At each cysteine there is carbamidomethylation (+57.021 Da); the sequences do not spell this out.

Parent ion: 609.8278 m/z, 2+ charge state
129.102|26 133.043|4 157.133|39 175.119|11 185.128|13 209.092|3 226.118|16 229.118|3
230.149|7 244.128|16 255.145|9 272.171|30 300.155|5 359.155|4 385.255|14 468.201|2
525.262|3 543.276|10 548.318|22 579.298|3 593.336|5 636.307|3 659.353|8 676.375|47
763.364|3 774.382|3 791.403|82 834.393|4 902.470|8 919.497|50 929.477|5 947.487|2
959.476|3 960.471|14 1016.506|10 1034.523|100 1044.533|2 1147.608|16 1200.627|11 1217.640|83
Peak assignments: y1 +R (175.12), y2 +P (272.17), y3 +L (385.26), y4 +Y (548.32), y5 +Q (676.38), y6 +D (791.40), y7 +K (919.50), y8 +D (1034.52), y9 +L (1147.61), b2 +AL (185.13), b3 +D (300.16), b5 +KD (543.28), b7 +QY (834.39), b8 +L (947.49), b9 +P (1044.53), y2-NH3 (255.15), y5-NH3 (659.35), y6-NH3 (774.38), y7-NH3 (902.47), y8-H2O (1016.51), b5-H2O (525.26), b8-H2O (929.48), a2 (157.13), int. LD (229.12), int. DK (244.13), int. DKD (359.16)
Best hit: ALDKDQYLPR, confident
Precursor error: +0.5 ppm
Share of listed intensity explained: 74%
Backbone bonds with an ion: 9 of 9
Order not shown by the fragments: none

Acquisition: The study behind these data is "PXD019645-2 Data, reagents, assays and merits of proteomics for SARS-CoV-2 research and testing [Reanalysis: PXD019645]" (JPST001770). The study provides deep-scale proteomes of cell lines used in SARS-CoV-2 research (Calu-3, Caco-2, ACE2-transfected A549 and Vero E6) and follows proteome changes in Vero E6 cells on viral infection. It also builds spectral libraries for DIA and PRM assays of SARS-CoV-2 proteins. Cleaved with trypsin. The instrument was Orbitrap Fusion Lumos.